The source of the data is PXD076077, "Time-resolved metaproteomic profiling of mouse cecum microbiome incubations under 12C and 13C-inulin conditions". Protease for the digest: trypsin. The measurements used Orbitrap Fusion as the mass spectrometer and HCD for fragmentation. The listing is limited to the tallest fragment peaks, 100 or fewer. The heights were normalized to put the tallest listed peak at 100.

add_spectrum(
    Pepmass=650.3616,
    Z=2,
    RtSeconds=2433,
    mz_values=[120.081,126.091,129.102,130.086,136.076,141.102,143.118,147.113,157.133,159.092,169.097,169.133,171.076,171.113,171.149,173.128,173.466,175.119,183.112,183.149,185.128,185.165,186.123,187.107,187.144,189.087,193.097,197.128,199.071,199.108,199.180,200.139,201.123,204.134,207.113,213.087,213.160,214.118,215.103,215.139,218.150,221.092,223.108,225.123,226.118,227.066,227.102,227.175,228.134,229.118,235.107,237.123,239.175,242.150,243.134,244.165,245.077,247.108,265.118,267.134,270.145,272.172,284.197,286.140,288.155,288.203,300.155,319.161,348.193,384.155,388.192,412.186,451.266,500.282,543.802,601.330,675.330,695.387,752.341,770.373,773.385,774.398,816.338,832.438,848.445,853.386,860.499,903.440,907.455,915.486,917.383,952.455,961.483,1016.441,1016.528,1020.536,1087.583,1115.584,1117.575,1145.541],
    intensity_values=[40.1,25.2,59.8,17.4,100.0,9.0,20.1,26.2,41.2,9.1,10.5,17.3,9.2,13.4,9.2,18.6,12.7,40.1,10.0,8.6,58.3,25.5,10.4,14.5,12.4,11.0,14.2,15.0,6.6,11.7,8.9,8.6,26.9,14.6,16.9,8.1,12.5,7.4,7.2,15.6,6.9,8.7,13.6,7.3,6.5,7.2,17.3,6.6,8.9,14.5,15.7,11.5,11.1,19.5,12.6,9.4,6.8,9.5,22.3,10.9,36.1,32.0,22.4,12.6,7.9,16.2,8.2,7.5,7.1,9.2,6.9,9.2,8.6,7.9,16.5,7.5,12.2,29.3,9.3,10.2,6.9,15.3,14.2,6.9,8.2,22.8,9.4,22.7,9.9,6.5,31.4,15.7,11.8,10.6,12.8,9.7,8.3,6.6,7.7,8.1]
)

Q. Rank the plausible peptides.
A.
* IAVLEVDEANVK (99%)

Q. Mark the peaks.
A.
y1-H2O	129.10
b2	185.13
a2	157.13
y1	147.11
y8	903.44
b3	284.20
y1-NH3	130.09
y7	774.40
y9	1016.53
y6	675.33
y10	1115.58

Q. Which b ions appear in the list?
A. b2 and b3.

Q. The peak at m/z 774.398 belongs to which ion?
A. m/z 774.398 is identified as y7, representing the last 7 residues (VDEANVK), charge 1+.

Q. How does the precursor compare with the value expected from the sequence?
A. Theoretical m/z 650.3614; mass error +0.4 ppm.